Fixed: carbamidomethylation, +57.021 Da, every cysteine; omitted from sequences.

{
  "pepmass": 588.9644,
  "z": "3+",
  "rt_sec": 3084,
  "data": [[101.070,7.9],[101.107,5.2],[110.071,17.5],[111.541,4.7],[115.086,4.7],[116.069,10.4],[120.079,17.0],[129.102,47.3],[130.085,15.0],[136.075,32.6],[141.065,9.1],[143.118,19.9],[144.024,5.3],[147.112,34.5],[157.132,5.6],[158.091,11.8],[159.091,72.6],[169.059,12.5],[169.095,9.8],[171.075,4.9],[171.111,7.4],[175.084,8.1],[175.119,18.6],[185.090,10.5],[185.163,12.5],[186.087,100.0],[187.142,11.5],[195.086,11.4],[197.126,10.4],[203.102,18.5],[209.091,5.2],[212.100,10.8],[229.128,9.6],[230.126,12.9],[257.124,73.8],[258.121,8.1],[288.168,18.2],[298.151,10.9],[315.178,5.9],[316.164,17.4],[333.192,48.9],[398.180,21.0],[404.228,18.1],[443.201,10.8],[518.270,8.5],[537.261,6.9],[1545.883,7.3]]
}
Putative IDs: unknown

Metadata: The study covers Rattus norvegicus and Clonorchis sinensis. Recorded for this sample: time: adult stage. Protease for the digest: trypsin. Recorded on LTQ Orbitrap Elite.